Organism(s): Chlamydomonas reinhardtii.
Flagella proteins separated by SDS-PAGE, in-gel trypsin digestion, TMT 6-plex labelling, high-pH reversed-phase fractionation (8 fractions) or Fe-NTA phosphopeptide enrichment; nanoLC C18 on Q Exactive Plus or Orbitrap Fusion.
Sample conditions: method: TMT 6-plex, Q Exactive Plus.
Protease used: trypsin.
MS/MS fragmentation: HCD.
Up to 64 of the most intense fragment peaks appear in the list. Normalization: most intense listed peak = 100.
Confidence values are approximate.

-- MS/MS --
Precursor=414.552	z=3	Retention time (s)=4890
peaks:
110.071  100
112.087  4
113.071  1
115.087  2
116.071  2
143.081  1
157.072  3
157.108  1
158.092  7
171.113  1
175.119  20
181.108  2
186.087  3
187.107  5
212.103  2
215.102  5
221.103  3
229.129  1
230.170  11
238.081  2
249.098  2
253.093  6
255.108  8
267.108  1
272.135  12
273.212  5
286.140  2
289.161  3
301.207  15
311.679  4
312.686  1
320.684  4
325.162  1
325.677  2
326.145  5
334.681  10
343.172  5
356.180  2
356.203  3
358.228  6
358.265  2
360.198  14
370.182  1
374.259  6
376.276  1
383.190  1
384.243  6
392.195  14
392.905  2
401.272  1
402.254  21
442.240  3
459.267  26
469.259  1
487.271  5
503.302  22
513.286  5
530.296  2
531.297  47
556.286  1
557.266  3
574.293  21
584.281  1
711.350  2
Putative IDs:
- [TMT6plex]-ATEHDVANR (confidence 0.99)
Modified residues: a TMT 6/10/11-plex tag on the N-terminus
Formula: C48[13C]4H85N16[15N]O18
Monoisotopic mass: 1240.6363 Da
Share of listed intensity explained: 86%
Bond coverage: 8 of 8
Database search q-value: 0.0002
Source protein: Tektin (CHLREDRAFT_24358, A8J8F6)
Organism: Chlamydomonas reinhardtii
Peak annotations: imm(H) 110.071, imm(R-NH3) 112.087, y1-H2O 157.108, y1-NH3 158.092, VA internal 171.113, y1 175.119, AN internal 186.087, DV-CO internal 187.107, DV internal 215.102, intact tag 230.170, EH-H2O internal 249.098, HD internal 253.093, EH internal 267.108, y2-NH3 272.135, a1 273.212, DVA internal 286.140, y2 289.161, b1 301.207, b4-H2O++ 325.677, b4++ 334.681, y3-NH3 343.172, y6++ 356.180, y3 360.198, a2 374.259, b5-H2O++ 383.190, b2-H2O 384.243, b5++ 392.195, b2 402.254, y4-NH3 442.240, y4 459.267, a3 503.302, b3-H2O 513.286, b3 531.297, y5-H2O 556.286, y5-NH3 557.266, y5 574.293, y6 711.350